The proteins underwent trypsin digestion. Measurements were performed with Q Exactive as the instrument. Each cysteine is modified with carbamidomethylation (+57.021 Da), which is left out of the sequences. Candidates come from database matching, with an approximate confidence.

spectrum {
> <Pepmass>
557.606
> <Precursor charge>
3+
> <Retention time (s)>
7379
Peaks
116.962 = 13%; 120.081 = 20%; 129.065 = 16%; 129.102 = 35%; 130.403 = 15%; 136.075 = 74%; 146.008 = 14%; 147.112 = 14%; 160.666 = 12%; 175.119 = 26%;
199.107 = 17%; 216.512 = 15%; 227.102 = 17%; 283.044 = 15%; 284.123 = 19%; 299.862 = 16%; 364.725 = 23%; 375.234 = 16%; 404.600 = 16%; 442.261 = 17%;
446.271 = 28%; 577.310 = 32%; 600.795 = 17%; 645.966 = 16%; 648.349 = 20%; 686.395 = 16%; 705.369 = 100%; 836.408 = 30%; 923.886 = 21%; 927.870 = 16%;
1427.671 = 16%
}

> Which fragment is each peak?
- y7, 705.369
- immonium Y, 136.075
- y5, 577.310
- y8, 836.408
- y4, 446.271
- y1, 175.119
- y6, 648.349
- immonium F, 120.081
- int. GPE, 284.123
- int. PE, 227.102
- int. PE-CO, 199.107
- int. GA, 129.065
- y3, 375.234

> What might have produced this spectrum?
QFLGPEYMGAMASLR - 99%

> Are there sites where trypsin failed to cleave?
There are none.

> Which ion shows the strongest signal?
It is y7 at m/z 705.369: the last 7 residues (GAMASLR), charge 1+.

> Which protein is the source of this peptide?
Serotransferrin (Tf, F2YLA1), residues 655 to 669; the same sequence is also encoded elsewhere (other genes: 1).

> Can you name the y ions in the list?
y1, y3, y4, y5, y6, y7 and y8.